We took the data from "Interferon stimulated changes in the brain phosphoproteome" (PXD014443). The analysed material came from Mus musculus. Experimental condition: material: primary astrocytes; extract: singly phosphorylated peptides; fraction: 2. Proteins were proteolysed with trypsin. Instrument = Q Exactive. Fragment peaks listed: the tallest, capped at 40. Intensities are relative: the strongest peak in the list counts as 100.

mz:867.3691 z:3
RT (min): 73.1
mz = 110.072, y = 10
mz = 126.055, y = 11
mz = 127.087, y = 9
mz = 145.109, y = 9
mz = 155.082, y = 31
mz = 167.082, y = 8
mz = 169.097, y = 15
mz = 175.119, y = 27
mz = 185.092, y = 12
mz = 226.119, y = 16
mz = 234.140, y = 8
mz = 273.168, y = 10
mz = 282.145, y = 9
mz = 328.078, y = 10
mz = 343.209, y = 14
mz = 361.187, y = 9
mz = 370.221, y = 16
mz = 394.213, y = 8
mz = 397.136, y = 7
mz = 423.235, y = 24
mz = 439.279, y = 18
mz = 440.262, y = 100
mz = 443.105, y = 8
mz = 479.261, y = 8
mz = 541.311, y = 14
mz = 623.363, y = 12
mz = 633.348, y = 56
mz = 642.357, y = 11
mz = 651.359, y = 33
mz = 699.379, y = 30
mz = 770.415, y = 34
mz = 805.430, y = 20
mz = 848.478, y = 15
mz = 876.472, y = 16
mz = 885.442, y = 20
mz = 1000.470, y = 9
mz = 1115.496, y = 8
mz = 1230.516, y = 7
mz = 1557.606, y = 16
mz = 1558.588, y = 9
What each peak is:
175.119	y1+ +R
343.209	y3+ +PA
440.262	y4+ +P
541.311	y5+ +T
642.357	y6+ +T
699.379	y7+ +G
770.415	y8+ +A
885.442	y9+ +D
1000.470	y10+ +D
1115.496	y11+ +D
1230.516	y12+ +D
273.168	b2+ +(+144.10)-AG
370.221	b3+ +P
651.359	b6+ +PPS
805.430	b8+ +PG
876.472	b9+ +A
423.235	y4-NH3+
633.348	b6-H2O+
623.363	a6+
848.478	a9+
127.087	int. GP-CO
155.082	int. GP
167.082	int. PS-H2O
169.097	int. AP
185.092	int. PS
226.119	int. PGA
282.145	int. PPS
145.109	tag ion
Candidate sequences:
1) (+144.10)-AGPPPSPGAPS(+79.97)DDDDDDAGTTPPAR (99%)
PTMs: an iTRAQ 4-plex tag on the N-terminus and phosphorylation on S11
Formula: C101[13C]3H159N29[15N]O46P
Calculated mass: 2599.0833 Da
Error: +0.8 ppm
Explained intensity: 83%
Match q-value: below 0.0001
From protein: Beta-1 adrenergic receptor (Adrb1, P34971)
Organism: Mus musculus
Precursor neutral mass: 2599.085 Da
Stretches of unproven order: A1-G2, P4-S6, P7-G8, P10-D13, P23-A24